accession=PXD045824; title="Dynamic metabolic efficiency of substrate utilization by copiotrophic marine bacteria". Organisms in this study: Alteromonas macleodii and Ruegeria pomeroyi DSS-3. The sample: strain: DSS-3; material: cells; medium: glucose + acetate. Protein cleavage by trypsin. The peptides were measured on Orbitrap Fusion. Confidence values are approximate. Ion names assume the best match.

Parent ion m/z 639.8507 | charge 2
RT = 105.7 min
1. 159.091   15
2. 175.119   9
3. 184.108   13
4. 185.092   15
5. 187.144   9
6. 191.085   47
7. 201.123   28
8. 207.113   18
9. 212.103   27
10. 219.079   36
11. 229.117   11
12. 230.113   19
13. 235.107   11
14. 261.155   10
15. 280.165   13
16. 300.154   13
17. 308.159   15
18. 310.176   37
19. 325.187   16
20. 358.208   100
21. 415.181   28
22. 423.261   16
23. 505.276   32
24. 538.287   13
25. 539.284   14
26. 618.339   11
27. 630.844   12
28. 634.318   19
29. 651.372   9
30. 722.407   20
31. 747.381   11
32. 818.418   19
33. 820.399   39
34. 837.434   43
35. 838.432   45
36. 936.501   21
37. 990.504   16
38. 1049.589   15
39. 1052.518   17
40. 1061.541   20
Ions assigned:
y2+ 310.18
y3+ 423.26
y4+ 538.29
y5+ 651.37
y6+ 722.41
y7+ 837.43
y8+ 936.50
y9+ 1049.59
b2+ 230.11
b2-H2O+ 212.10
b3-H2O+ 325.19
b5-H2O+ 539.28
b8-H2O+ 838.43
precursor-H2O++ 630.84
int. DAL 300.15
int. DALD 415.18
Rank 1: QTLVDALDIYK 99%
PTMs: none | Molecular formula: C58H95N13O19 | Theoretical neutral mass: 1277.6867 Da | Mass error: +0.1 ppm | Backbone bonds with an ion: 8 of 10 | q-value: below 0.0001 | Source protein: Peptide chain release factor 2 (prfB, Q5LQA8) | Protein positions: 59-69 | Stretches of unproven order: Q1-T2, Y10-K11
Likely co-fragmented peptide: SMAGLWEFPGGK (2+, m/z 640.31): b2+ 219.08, y3+ 261.16, y4+ 358.21, y5+ 505.28, y6+ 634.32, y7+ 820.40, y9+ 990.50, y10+ 1061.54